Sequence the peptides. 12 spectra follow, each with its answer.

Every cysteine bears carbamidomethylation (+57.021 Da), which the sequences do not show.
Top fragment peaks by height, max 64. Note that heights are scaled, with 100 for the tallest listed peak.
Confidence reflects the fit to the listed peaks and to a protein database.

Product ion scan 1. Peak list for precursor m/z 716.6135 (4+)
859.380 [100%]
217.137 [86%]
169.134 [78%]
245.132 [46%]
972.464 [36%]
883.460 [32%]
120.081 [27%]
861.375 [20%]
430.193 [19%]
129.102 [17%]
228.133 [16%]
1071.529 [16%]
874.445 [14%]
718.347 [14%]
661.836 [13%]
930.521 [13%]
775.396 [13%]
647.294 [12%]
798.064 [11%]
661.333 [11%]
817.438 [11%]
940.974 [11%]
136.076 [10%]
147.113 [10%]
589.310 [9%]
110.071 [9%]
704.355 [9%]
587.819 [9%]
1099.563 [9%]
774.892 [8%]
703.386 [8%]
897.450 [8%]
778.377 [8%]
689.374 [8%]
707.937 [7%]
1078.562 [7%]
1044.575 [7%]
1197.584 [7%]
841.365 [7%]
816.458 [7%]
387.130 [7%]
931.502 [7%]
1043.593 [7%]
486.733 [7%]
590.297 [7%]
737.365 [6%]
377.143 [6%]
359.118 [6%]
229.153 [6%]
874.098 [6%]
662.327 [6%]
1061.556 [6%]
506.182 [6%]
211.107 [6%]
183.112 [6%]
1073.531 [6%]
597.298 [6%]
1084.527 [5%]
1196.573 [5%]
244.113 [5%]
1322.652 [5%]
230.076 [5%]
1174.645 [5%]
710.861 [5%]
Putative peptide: LMLNPQHVQLLFDNEVLPDHMTMK
Confidence: 90%
Close rivals: none in contention
Bonds covered: 9 of 23; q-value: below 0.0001; Protein: Polycomb group RING finger protein 1 (PCGF1, Q9BSM1); Species: Homo sapiens
What each peak is:
ion	m/z
immonium H	110.071
immonium F	120.081
y1-H2O	129.102
y1	147.113
a2	217.137
int(LN)	228.133
int(DN)	230.076
b2	245.132
int(DNE)	359.118
int(FDN)	377.143
y7^2+	430.193
y8^2+	486.733
b10^2+	587.819
y5	647.294
int(PQHVQL)	703.386
y20^3+	798.064
y7-H2O	841.365
y7	859.380
y8	972.464
b9	1061.556
y9	1071.529
b10	1174.645

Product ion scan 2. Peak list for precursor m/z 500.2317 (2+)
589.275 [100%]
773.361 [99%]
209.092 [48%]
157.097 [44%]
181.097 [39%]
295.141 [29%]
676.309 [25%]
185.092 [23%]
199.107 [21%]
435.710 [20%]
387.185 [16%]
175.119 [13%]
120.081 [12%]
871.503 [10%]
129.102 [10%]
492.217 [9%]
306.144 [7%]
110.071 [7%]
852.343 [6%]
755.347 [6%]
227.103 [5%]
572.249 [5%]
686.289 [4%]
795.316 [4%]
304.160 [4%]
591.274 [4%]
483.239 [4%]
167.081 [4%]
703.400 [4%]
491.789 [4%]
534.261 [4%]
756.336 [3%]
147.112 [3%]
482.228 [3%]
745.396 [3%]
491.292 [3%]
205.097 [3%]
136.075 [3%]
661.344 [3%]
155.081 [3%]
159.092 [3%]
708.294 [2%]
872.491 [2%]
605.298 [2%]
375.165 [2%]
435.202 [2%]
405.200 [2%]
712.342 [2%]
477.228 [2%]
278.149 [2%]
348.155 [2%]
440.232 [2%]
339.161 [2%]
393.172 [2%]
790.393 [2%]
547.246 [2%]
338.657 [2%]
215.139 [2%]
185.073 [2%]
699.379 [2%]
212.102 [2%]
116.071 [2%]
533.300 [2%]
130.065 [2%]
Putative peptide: EPPSPGMER
Confidence: 99%
Close rivals: none in contention
Bonds covered: 7 of 8; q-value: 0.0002; Protein: Ribosomal RNA processing protein 1 homolog A (RRP1, P56182); Species: Homo sapiens
What each peak is:
ion	m/z
int(PG)	155.081
int(PS-CO)	157.097
int(PS-H2O)	167.081
y1	175.119
int(PS)	185.092
a2	199.107
b2-H2O	209.092
b2	227.103
y5^2+	295.141
y2	304.160
b3-H2O	306.144
y6^2+	338.657
y7^2+	387.185
b4-H2O	393.172
y3	435.202
y8^2+	435.710
b6-H2O	547.246
y5-NH3	572.249
y5	589.275
y6	676.309
y7-H2O	755.347
y7-NH3	756.336
y7	773.361

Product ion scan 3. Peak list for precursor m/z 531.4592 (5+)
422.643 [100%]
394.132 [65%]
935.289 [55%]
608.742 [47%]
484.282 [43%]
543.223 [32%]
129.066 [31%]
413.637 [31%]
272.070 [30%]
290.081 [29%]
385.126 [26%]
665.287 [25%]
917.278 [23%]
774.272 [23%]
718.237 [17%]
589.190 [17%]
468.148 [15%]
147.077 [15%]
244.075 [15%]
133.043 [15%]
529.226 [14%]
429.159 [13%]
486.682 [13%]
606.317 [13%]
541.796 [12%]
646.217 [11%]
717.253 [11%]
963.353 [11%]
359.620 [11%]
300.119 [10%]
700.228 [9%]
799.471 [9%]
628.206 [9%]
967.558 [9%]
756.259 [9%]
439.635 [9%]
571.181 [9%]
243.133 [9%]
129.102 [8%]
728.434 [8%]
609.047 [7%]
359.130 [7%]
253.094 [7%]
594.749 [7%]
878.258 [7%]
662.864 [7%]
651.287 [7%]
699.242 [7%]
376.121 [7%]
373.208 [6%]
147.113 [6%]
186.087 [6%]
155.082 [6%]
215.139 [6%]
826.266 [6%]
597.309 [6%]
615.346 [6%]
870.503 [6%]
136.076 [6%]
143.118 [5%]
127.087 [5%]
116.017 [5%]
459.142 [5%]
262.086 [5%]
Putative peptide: DHMCHPHGIMIIEDPAALNKPEK
Confidence: 99%
Close rivals: none in contention
Bonds covered: 14 of 22; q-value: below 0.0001; Protein: HMG box transcription factor BBX (BBX, Q8WY36); Species: Homo sapiens
What each peak is:
ion	m/z
y1-H2O	129.102
immonium C(cam)	133.043
y1	147.113
b2	253.094
y3	373.208
y9^2+	484.282
b8^2+	486.682
y10^2+	541.796
b9^2+	543.223
y11-H2O^2+	597.309
y11^2+	606.317
b10^2+	608.742
y5	615.346
y12^2+	662.864
b11^2+	665.287
y6	728.434
y7	799.471
y8	870.503
y9	967.558

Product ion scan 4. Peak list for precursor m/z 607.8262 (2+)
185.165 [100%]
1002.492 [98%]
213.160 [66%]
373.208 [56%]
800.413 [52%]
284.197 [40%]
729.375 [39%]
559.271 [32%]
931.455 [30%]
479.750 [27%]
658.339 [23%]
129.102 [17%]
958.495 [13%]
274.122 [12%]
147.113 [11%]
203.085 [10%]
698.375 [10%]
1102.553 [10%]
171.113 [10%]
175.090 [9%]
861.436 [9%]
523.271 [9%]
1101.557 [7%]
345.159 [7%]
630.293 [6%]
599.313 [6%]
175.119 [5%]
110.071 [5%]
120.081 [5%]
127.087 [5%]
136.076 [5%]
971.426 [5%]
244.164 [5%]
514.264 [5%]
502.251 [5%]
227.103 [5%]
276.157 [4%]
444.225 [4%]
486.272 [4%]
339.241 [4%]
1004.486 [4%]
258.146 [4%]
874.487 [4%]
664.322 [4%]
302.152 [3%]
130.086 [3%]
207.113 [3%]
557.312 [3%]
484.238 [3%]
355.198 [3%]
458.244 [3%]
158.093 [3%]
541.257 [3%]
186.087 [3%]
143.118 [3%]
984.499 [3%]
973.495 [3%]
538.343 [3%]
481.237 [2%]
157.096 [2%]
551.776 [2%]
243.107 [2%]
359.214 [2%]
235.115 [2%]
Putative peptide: LVAMAAVGEPEK
Confidence: 99%
Close rivals: none in contention
Bonds covered: 11 of 11; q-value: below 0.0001; Protein: Cytoplasmic dynein 2 intermediate chain 1 (DYNC2I1, Q8WVS4); Species: Homo sapiens
What each peak is:
ion	m/z
y1-H2O	129.102
y1-NH3	130.086
int(VA-CO)	143.118
y1	147.113
int(VG)	157.096
int(VA)	171.113
int(AM-CO)	175.090
a2	185.165
int(AM)	203.085
b2	213.160
int(EP)	227.103
y2-H2O	258.146
int(AMA)	274.122
y2	276.157
b3	284.197
int(VAM)	302.152
int(AMAA)	345.159
y3-H2O	355.198
y3	373.208
y4-H2O	484.238
b5	486.272
y4	502.251
y5-H2O	541.257
b6	557.312
y5	559.271
precursor-NH3^2+	599.313
y6	658.339
y7	729.375
y8	800.413
y9	931.455
y10	1002.492
y11	1101.557
y11 M+1	1102.553

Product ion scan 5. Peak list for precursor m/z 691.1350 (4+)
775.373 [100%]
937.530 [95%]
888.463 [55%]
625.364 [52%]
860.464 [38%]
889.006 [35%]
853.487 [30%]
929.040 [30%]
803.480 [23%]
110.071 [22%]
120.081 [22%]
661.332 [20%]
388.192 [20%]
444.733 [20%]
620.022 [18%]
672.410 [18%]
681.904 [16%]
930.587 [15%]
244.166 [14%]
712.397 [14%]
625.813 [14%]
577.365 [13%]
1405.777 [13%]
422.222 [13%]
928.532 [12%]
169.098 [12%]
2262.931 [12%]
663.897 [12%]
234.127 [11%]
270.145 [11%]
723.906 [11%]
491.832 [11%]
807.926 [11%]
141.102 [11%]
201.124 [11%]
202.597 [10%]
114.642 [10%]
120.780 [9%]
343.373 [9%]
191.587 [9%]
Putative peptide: FRDLENLPATNFSNLVHLVAHLLK
Confidence: 90%
Close rivals: none in contention
Bonds covered: 7 of 23; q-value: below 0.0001; Protein: Nucleolar MIF4G domain-containing protein 1 (NOM1, Q5C9Z4); Species: Homo sapiens
What each peak is:
ion	m/z
immonium H	110.071
immonium F	120.081
int(PA-CO)	141.102
int(PA)	169.098
int(PAT)	270.145
b6^2+	388.192
b7^2+	444.733
y17^3+	625.364
b5	661.332
y12-NH3^2+	663.897
y12^2+	672.410
b6	775.373
y15^2+	853.487
a7	860.464
b7	888.463
y16^2+	889.006
y17-H2O^2+	928.532
y17-NH3^2+	929.040
y8	930.587
y17^2+	937.530

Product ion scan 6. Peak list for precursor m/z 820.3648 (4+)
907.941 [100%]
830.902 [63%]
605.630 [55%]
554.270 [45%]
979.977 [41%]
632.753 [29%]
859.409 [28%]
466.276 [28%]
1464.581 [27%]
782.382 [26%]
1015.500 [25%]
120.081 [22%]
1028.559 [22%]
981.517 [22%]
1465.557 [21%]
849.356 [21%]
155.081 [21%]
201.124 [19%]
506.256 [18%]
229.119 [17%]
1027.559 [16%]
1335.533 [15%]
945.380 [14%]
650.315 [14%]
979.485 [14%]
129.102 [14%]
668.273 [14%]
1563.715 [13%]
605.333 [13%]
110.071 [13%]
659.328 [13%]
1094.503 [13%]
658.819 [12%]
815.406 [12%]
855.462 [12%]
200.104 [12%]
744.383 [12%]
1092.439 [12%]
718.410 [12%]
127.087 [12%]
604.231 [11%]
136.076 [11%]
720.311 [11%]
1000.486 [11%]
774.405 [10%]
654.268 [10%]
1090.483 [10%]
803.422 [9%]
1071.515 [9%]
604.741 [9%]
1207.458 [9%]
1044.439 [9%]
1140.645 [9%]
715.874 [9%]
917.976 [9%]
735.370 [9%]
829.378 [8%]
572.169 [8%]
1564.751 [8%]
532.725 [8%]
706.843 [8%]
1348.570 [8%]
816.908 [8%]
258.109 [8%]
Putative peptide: CCNHPYLFDGAEPGPPYTTDMHLVTNSGK
Confidence: 99%
Close rivals: none in contention
Bonds covered: 14 of 28; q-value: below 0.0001; Protein: SWI/SNF-related matrix-associated actin-dependent regulator of chromatin subfamily A member 5 (SMARCA5, O60264); Species: Homo sapiens
What each peak is:
ion	m/z
immonium H	110.071
immonium F	120.081
int(PG-CO)	127.087
y1-H2O	129.102
immonium Y	136.076
int(PG)	155.081
int(VT)	201.124
int(GAE)	258.109
y5	506.256
y15^3+	554.270
b4	572.169
b9^2+	604.231
y6	605.333
y17^3+	605.630
b10^2+	632.753
b11^2+	668.273
y7	718.410
y14^2+	782.382
y15^2+	830.902
b15-H2O^2+	849.356
y8	855.462
y16^2+	859.409
y17^2+	907.941
b7	945.380
b8	1092.439
b9	1207.458
b11	1335.533
b12	1464.581

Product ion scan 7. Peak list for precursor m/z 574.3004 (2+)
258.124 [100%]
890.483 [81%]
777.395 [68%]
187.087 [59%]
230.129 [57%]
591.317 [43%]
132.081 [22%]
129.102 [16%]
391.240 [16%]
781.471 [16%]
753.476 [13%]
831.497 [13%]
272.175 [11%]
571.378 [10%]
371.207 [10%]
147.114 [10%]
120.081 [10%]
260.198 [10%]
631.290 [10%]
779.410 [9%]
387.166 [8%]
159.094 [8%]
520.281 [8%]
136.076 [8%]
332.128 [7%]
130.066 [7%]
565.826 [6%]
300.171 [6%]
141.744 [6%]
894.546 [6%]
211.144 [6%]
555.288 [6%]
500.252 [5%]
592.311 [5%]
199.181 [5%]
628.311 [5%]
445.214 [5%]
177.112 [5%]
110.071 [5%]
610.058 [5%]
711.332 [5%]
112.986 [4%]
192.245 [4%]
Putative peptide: AWLWAEMLK
Confidence: 99%
Close rivals: none in contention
Bonds covered: 7 of 8; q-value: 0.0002; Protein: THO complex subunit 6 (THOC6, Q86W42); Species: Homo sapiens
What each peak is:
ion	m/z
y1-H2O	129.102
y1	147.114
immonium W	159.094
a2	230.129
b2	258.124
y2	260.198
int(WL-CO)	272.175
int(WL)	300.171
int(AEM)	332.128
b3	371.207
int(WAE)	387.166
y3	391.240
int(AEML)	445.214
int(LWAE)	500.252
y4	520.281
y5	591.317
y6	777.395
y7	890.483

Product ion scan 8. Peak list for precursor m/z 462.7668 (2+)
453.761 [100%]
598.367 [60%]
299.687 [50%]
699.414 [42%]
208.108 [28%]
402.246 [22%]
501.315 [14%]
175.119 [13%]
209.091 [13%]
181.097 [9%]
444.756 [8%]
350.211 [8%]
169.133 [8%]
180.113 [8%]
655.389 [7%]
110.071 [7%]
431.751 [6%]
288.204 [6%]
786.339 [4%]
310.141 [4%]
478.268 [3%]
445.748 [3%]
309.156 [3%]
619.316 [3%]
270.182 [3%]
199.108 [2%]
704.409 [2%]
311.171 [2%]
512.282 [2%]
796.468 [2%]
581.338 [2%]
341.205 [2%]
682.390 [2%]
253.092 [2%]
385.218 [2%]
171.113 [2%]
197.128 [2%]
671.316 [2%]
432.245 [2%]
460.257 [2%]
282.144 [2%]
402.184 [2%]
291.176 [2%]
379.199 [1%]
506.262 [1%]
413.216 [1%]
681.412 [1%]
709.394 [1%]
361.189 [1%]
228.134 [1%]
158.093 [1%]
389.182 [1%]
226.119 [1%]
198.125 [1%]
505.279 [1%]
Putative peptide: QPTPVNIR
Confidence: 99%
Close rivals: none in contention
Bonds covered: 7 of 7; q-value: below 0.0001; Protein: Chromatin target of PRMT1 protein (CHTOP, Q9Y3Y2); Species: Homo sapiens
What each peak is:
ion	m/z
y1-NH3	158.093
int(PV-CO)	169.133
int(PT-CO)	171.113
y1	175.119
int(PT-H2O)	181.097
int(PV)	197.128
a2	198.125
int(PT)	199.108
b2-H2O	208.108
b2-NH3	209.091
b2	226.119
int(NI)	228.134
y2	288.204
y5-NH3^2+	291.176
y5^2+	299.687
b3-H2O	309.156
b3-NH3	310.141
int(PVN)	311.171
y6-H2O^2+	341.205
y6^2+	350.211
y3-NH3	385.218
y3	402.246
precursor-H2O^2+	453.761
y4	501.315
b5-H2O	505.279
b5-NH3	506.262
y5-NH3	581.338
y5	598.367
b6-H2O	619.316
y6-NH3	682.390
y6	699.414
y7	796.468

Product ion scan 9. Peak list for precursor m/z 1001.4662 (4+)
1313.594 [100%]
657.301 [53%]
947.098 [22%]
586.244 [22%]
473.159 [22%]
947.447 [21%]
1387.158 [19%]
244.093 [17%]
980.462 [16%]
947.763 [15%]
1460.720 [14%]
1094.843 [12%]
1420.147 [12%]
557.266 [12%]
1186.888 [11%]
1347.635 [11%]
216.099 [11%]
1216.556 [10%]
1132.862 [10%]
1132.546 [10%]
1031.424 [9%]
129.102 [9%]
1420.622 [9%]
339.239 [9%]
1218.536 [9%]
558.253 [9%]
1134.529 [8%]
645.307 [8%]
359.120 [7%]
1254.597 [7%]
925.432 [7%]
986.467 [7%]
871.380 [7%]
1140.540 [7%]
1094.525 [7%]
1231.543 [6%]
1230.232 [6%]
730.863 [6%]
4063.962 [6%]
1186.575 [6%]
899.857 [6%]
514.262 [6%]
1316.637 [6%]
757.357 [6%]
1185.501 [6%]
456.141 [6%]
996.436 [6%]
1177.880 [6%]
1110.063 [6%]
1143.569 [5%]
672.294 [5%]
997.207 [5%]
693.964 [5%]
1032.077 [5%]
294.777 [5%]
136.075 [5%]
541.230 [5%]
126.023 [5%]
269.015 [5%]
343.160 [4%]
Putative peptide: NEDNIMTAQNVPLKPQTSGYTCNIPTESNLDSGEHK
Confidence: 90%
Close rivals: none in contention
Bonds covered: 11 of 35; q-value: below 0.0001; Protein: Centromere protein C (CENPC, Q03188); Species: Homo sapiens
What each peak is:
ion	m/z
y1-H2O	129.102
immonium Y	136.075
a2	216.099
b2	244.093
int(PLK)	339.239
int(DNI)	343.160
b3	359.120
b4-NH3	456.141
b4	473.159
y5	557.266
y10^2+	558.253
b5	586.244
y12^2+	657.301
y6	672.294
y9	986.467
precursor-NH3^4+	997.207
y11	1216.556
y12	1313.594
y25^2+	1387.158

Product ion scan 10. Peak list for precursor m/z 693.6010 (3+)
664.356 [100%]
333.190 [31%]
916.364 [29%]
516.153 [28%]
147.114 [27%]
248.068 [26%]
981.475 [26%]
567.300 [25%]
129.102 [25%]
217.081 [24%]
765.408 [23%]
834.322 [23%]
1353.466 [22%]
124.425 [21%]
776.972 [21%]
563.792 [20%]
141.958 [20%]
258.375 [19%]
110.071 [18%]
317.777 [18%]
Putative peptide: SCSESDDDDSSETPPHWK
Confidence: 90%
Close rivals: none in contention
Bonds covered: 7 of 17; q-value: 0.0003; Protein: NK-tumor recognition protein (NKTR, P30414); Species: Homo sapiens
What each peak is:
ion	m/z
immonium H	110.071
y1-H2O	129.102
y1	147.114
int(SE)	217.081
b2	248.068
y2	333.190
y4	567.300
y5	664.356
y6	765.408
y16^2+	916.364
y8	981.475

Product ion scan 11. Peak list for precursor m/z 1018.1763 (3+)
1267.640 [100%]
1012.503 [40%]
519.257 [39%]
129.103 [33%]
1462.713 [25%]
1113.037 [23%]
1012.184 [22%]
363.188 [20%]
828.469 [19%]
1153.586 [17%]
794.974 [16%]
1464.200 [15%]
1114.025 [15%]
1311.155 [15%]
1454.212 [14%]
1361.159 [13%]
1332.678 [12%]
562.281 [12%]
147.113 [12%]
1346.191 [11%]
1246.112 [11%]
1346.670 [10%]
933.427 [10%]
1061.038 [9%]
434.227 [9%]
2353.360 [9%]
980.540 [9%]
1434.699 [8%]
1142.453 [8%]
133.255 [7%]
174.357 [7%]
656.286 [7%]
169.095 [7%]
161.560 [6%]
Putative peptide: KGFGEPVLPRPPSLIQNECGQGEQASEK
Confidence: 90%
Close rivals: none in contention
Bonds covered: 10 of 27; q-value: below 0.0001; Protein: BRCA1-A complex subunit RAP80 (UIMC1, Q96RL1); Species: Homo sapiens
What each peak is:
ion	m/z
y1-H2O	129.103
y1	147.113
b2-NH3	169.095
y3	363.188
y4	434.227
b5	519.257
y5	562.281
b15^2+	794.974
b8	828.469
y9	933.427
b18^2+	980.540
precursor-H2O^3+	1012.184
precursor-NH3^3+	1012.503
y20^2+	1113.037
b23^2+	1246.112
y23^2+	1267.640
y27-NH3^2+	1454.212
y27^2+	1462.713

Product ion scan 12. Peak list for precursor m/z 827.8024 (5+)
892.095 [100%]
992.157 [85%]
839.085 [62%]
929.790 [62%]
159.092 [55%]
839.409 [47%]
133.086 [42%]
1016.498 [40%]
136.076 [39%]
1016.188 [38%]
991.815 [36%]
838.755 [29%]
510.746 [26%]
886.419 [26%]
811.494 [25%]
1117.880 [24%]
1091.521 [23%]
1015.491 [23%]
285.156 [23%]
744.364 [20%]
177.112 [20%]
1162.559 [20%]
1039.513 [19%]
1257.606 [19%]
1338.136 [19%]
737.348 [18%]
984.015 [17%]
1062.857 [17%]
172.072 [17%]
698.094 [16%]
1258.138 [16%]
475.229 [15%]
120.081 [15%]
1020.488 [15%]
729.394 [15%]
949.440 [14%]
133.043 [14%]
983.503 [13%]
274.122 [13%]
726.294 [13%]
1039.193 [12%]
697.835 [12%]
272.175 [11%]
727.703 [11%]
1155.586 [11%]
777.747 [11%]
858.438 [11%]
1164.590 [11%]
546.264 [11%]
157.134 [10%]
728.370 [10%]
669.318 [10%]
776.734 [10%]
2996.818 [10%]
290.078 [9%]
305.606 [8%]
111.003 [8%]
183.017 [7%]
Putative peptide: NGICEVLYAAAWICGEFSEHLQEPHHTLEAMLRPR
Confidence: 90%
Close rivals: none in contention
Bonds covered: 13 of 34; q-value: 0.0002; Protein: AP-3 complex subunit delta-1 (AP3D1, O14617); Species: Homo sapiens
What each peak is:
ion	m/z
immonium F	120.081
immonium C(cam)	133.043
immonium Y	136.076
immonium W	159.092
b2	172.072
y2	272.175
int(IC)	274.122
b3	285.156
y18^3+	727.703
y12^2+	729.394
y19^3+	776.734
y21^3+	838.755
y21^3+ M+1	839.085
y22^3+	892.095
y23^3+	929.790
b8	949.440
y24^3+	991.815
y24^3+ M+1	992.157
y25^3+	1015.491
b9	1020.488
y27^3+	1062.857
b10	1091.521
y19-H2O^2+	1155.586
b11	1162.559
y19^2+	1164.590
y21^2+	1257.606

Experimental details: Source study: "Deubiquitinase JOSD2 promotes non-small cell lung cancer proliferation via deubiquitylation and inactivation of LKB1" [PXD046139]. organism=Homo sapiens. Sample conditions: material: cell lysate affinity pull-down. The sample was digested using trypsin. The instrument in this experiment was Q Exactive Plus; ions were fragmented by HCD.